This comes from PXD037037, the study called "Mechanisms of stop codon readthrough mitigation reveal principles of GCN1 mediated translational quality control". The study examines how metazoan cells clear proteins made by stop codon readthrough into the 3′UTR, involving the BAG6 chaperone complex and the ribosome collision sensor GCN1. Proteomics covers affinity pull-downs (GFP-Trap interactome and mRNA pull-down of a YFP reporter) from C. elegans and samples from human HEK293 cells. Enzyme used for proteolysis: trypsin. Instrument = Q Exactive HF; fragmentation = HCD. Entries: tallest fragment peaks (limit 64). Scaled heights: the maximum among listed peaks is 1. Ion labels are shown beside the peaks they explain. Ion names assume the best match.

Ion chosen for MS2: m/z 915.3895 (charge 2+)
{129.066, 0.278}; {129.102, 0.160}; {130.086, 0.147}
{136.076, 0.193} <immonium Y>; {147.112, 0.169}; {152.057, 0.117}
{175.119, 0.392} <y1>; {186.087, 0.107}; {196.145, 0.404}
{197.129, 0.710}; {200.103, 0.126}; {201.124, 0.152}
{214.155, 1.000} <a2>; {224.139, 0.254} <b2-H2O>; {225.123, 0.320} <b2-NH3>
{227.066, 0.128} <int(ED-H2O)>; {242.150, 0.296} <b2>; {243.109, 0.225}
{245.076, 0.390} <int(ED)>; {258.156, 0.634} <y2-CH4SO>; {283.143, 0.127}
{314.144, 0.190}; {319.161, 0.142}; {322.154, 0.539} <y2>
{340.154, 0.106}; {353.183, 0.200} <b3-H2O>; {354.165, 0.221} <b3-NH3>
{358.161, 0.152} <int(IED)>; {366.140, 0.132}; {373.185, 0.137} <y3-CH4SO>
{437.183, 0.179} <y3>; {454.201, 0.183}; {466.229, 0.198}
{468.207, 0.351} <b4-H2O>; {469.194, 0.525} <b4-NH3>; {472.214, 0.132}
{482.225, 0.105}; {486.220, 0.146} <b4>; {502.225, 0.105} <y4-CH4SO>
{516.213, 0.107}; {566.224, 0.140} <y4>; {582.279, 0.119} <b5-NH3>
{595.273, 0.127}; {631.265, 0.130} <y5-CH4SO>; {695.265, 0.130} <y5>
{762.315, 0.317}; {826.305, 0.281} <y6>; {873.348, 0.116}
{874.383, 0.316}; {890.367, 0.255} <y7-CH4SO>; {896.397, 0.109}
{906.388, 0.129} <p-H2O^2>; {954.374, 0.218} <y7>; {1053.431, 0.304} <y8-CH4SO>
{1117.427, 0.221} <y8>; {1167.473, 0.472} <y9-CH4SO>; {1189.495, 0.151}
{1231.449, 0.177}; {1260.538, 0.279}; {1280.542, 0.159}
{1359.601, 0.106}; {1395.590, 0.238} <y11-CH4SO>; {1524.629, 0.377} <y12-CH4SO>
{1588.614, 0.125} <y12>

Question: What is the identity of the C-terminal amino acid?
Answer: Arginine [R].

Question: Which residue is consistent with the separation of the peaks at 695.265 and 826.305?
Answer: Gap: 131.040 | Match: methionine (M) | Residue mass: 131.040

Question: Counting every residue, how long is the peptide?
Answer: It contains 14 residues.

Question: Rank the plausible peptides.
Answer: QIEDLNYQMEEDM(+15.99)R, probability 0.99

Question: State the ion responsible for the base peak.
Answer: The signal at m/z 214.155 corresponds to a2, namely the first 2 residues (QI), charge 1+, minus CO.